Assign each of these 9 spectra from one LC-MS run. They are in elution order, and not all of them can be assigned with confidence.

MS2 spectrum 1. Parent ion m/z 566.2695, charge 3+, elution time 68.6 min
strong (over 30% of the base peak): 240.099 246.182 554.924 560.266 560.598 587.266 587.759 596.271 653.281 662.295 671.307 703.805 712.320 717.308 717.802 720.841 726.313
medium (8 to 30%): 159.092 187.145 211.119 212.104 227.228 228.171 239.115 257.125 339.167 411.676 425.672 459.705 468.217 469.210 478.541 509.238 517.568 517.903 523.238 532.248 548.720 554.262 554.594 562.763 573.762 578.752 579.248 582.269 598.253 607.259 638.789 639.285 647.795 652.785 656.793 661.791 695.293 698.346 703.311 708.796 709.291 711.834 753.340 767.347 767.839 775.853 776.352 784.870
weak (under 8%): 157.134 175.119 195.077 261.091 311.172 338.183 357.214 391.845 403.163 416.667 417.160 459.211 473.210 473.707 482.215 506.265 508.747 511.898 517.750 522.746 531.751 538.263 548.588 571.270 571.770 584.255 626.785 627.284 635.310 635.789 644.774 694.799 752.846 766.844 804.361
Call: QQVAEQQLVEMEVK + a calcium ion in place of two protons (+37.947 Da) (site open) (prob. 90%)
Taxon: Danio rerio
Ion assignments: y(2)-H2O at 228.171 | b(2)-H2O at 239.115 | b(2)-NH3 at 240.099 | y(2) at 246.182 | b(2) at 257.125 | b(3)-H2O at 338.183 | b(3)-NH3 at 339.167 | y(3)-H2O at 357.214 | y(4) at 506.265 | parent-H2O(3+) at 560.266 | parent-NH3(3+) at 560.598 | y(10)-H2O(2+) at 626.785 | y(10)-H2O(2+) iso1 at 627.284 | y(5) at 635.310 | y(10)(2+) at 635.789 | y(11)-H2O(2+) at 662.295 | y(11)(2+) at 671.307 | y(12)-H2O(2+) at 711.834 | y(12)(2+) at 720.841 | y(13)-NH3(2+) at 776.352 | y(13)(2+) at 784.870

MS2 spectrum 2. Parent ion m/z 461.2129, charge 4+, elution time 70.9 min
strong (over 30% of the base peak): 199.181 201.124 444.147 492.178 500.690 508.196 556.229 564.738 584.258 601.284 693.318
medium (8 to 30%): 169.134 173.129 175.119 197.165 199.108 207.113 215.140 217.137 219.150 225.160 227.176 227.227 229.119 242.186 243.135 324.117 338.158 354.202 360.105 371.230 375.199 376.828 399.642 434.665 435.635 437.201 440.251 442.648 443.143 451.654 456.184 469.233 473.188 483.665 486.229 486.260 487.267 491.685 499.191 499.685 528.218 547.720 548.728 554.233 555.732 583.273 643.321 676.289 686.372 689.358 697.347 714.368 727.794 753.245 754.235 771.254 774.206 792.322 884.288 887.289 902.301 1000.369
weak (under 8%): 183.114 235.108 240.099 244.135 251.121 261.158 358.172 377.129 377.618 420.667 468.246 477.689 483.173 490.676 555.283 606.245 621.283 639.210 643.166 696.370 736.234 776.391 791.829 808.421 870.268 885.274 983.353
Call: KLEDDILIMDDQNNK plus a calcium ion in place of two protons (+37.947 Da), site not determined (prob. 90%)
Taxon: Danio rerio
Ion assignments: IL-CO internal at 199.181 | DI-CO internal at 201.124 | LE-CO internal at 215.140 | b(2)-NH3 at 225.160 | IL internal at 227.176 | DI internal at 229.119 | b(2) at 242.186 | LE internal at 243.135 | y(2) at 261.158 | b(3)-NH3 at 354.202 | y(3)-NH3 at 358.172 | EDD internal at 360.105 | b(3) at 371.230 | y(3) at 375.199 | y(6)-H2O(2+) at 377.129 | y(6)-NH3(2+) at 377.618 | y(7)-H2O(2+) at 442.648 | y(7)-NH3(2+) at 443.143 | y(7)(2+) at 451.654 | b(4)-H2O at 468.246 | b(4)-NH3 at 469.233 | LEDD internal at 473.188 | y(4)-NH3 at 486.229 | b(4) at 486.260 | y(8)-H2O(2+) at 499.191 | y(8)-NH3(2+) at 499.685 | y(8)(2+) at 508.196 | y(9)-H2O(2+) at 555.732 | y(9)-NH3(2+) at 556.229 | y(9)(2+) at 564.738 | b(5)-H2O at 583.273 | b(5)-NH3 at 584.258 | b(5) at 601.284 | y(10)(2+) at 621.283 | y(5)-NH3 at 639.210 | a(6) at 686.372 | b(6)-NH3 at 697.347 | b(6) at 714.368 | y(12)-NH3(2+) at 727.794 | y(6)-H2O at 753.245 | y(6)-NH3 at 754.235 | y(6) at 771.254 | y(13)-H2O(2+) at 791.829 | y(13)-NH3(2+) at 792.322 | y(7)-H2O at 884.288 | y(7)-NH3 at 885.274 | y(7) at 902.301

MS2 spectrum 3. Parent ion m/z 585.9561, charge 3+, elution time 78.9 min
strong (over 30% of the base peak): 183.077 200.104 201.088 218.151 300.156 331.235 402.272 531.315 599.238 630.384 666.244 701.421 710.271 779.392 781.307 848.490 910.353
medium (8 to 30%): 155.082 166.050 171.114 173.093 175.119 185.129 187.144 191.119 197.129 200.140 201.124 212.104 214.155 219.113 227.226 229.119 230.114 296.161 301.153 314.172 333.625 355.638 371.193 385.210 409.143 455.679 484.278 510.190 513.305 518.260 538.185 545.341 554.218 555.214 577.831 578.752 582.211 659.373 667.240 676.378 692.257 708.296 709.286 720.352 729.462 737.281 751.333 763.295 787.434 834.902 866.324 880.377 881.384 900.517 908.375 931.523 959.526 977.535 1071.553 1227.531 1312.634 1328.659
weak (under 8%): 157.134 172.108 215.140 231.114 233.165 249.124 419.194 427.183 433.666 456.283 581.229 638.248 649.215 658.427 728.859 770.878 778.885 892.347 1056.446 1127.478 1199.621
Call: AQTQEQAEFAVEALAK + a sodium ion in place of a proton (+21.982 Da) (site open) (prob. 90%)
Ion assignments: a(2) at 172.108 | b(2)-NH3 at 183.077 | b(2) at 200.104 | y(2)-H2O at 200.140 | y(2)-NH3 at 201.124 | y(2) at 218.151 | EAL-H2O internal at 296.161 | AVE internal at 300.156 | b(3) at 301.153 | EAL internal at 314.172 | y(3) at 331.235 | AVEA internal at 371.193 | EALA internal at 385.210 | y(4) at 402.272 | AEFA internal at 419.194 | y(5)-H2O at 513.305 | y(5) at 531.315 | y(6) at 630.384 | y(7) at 701.421 | b(6) at 708.296 | y(14)(2+) at 778.885 | y(8) at 848.490 | a(8) at 880.377 | a(8) iso1 at 881.384 | b(8) at 908.375 | y(9)-H2O at 959.526 | y(9) at 977.535

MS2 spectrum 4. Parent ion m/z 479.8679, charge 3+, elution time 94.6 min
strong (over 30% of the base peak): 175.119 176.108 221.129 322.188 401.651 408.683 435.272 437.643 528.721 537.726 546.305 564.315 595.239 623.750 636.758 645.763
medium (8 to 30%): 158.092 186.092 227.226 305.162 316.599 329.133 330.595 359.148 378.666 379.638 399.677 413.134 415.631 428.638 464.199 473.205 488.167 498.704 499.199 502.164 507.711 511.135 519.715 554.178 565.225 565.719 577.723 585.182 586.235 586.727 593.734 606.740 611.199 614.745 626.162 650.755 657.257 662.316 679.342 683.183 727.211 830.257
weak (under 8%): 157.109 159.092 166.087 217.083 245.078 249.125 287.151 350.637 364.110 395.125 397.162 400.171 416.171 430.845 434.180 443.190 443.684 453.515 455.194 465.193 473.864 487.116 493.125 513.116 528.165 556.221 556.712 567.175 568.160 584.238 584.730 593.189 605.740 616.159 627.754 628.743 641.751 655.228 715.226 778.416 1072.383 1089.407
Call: FTDEEVDELFR + a calcium ion in place of two protons (+37.947 Da) (site open) (prob. 90%)
Ion assignments: y(1)-H2O at 157.109 | y(1)-NH3 at 158.092 | y(1) at 175.119 | TD internal at 217.083 | a(2) at 221.129 | DE internal at 245.078 | b(2) at 249.125 | y(2)-NH3 at 305.162 | y(2) at 322.188 | y(9)(3+) at 397.162 | y(10)(3+) at 430.845 | y(3) at 435.272 | y(7)-H2O(2+) at 464.199 | y(7)(2+) at 473.205 | parent-H2O(3+) at 473.864 | DEE(+37.95)V internal at 511.135 | TDEE(+37.95) internal at 513.116 | y(8)-H2O(2+) at 528.721 | y(8)(2+) at 537.726 | y(4)-H2O at 546.305 | y(4) at 564.315 | y(9)-H2O(2+) at 586.235 | y(9)-NH3(2+) at 586.727 | y(9)(2+) at 595.239 | y(10)-H2O(2+) at 636.758 | y(10)(2+) at 645.763 | y(5)-NH3 at 662.316 | y(5) at 679.342 | y(6) at 778.416

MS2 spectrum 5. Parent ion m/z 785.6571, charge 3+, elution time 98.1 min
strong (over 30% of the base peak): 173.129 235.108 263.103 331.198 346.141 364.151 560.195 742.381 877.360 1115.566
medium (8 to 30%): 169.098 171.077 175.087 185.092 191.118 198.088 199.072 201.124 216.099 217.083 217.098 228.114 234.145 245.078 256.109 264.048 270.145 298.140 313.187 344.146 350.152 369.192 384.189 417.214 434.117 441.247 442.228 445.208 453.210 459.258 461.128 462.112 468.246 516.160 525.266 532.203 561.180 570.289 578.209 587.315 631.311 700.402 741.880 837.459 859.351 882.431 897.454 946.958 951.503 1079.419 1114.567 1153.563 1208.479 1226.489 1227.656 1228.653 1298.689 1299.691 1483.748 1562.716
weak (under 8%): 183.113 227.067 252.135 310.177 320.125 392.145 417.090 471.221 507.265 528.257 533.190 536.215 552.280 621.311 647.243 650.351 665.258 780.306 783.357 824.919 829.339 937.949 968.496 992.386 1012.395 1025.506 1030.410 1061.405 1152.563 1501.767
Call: no peptide assigned

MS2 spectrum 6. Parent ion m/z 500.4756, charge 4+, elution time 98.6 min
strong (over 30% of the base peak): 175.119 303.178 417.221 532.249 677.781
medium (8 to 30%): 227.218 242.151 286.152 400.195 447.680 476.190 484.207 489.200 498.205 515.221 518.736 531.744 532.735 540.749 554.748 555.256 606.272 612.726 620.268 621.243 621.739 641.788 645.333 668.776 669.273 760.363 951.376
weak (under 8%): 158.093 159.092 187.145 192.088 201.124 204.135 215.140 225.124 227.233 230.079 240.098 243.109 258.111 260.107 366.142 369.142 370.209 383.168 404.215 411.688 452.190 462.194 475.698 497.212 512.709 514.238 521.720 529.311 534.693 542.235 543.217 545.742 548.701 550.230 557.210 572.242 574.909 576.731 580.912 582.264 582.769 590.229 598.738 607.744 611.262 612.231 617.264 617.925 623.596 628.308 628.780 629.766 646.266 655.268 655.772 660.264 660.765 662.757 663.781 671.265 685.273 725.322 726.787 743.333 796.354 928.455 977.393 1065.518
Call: none found

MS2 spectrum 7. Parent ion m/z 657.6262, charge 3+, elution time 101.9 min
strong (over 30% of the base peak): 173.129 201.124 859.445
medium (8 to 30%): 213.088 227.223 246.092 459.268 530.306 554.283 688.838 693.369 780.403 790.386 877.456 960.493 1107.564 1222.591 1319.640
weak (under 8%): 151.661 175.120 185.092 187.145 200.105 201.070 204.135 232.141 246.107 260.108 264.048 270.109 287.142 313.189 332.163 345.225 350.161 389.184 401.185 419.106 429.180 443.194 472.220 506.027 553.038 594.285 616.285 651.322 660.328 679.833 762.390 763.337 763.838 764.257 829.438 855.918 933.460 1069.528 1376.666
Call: not identified

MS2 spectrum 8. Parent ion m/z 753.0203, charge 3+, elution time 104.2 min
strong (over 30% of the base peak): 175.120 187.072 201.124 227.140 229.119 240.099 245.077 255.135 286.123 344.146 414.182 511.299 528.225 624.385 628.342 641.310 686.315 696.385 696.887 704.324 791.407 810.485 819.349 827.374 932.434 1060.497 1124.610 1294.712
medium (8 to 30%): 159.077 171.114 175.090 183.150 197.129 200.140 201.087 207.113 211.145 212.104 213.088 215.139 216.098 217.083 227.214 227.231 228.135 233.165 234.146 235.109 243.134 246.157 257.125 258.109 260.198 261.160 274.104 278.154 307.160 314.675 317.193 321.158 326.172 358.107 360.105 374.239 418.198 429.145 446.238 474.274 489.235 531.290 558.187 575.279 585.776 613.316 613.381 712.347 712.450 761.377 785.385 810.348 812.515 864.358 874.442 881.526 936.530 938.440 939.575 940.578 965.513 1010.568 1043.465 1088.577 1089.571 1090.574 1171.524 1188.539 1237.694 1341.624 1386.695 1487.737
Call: (+26.02)-MQQNIADLEQQLDEEEAAR (prob. 85%)
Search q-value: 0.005; Taxon: Danio rerio
Ion assignments: y(1) at 175.120 | y(2) at 246.157 | b(2) at 286.123 | y(3) at 317.193 | b(3) at 414.182 | y(4) at 446.238 | b(4) at 528.225 | y(5) at 575.279 | y(10)-H2O(2+) at 585.776 | a(5) at 613.316 | b(5) at 641.310 | y(6)-H2O at 686.315 | y(6) at 704.324 | b(6) at 712.347 | b(7)-NH3 at 810.348 | y(7) at 819.349 | b(7) at 827.374 | y(8) at 932.434 | y(9)-NH3 at 1043.465 | y(9) at 1060.497 | y(10)-NH3 at 1171.524

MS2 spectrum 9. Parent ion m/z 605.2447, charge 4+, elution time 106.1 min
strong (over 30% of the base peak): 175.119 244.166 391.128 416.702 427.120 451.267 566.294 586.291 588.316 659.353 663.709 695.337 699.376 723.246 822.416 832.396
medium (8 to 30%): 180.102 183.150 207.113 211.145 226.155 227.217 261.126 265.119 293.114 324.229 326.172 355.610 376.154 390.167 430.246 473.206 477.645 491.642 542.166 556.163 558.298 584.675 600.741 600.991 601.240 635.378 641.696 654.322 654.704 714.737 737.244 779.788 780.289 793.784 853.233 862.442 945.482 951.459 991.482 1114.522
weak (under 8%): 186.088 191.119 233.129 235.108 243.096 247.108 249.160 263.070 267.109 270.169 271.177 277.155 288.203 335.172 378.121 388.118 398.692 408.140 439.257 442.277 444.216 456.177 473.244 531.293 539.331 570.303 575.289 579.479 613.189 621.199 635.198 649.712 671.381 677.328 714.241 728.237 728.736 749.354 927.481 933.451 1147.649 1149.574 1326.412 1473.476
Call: NAFAC(+45.99)FDEEGTGFIHEDYLR with a calcium ion in place of two protons (+37.947 Da) (unlocalised) (prob. 40%)
Ion assignments: y(1) at 175.119 | b(2) at 186.088 | y(2)-NH3 at 271.177 | y(2) at 288.203 | EDY internal at 408.140 | y(6)(2+) at 416.702 | y(3) at 451.267 | y(7)(2+) at 473.244 | y(4) at 566.294 | y(9)(2+) at 575.289 | parent-H2O(4+) at 600.741 | parent-NH3(4+) at 600.991 | parent-NH3(4+) iso1 at 601.240 | y(11)(2+) at 654.322 | y(5)-H2O at 677.328 | y(5) at 695.337 | y(6) at 832.396 | b(7) at 853.233 | y(7) at 945.482 | y(9) at 1149.574 | b(12) at 1326.412 | b(13) at 1473.476

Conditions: The sample comes from Danio rerio. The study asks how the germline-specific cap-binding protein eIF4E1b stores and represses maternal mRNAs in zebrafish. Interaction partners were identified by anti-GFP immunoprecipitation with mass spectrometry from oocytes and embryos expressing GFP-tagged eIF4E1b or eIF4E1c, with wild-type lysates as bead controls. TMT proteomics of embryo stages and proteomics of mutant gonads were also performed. Anti-GFP agarose immunoprecipitation from oocyte or embryo lysates, on-bead tryptic digestion; nanoLC (PepMap C18, 120 min gradient) on Orbitrap Exploris 480 or Orbitrap Eclipse with FAIMS, data-dependent acquisition. Proteolysis: trypsin. Ions fragmented via HCD.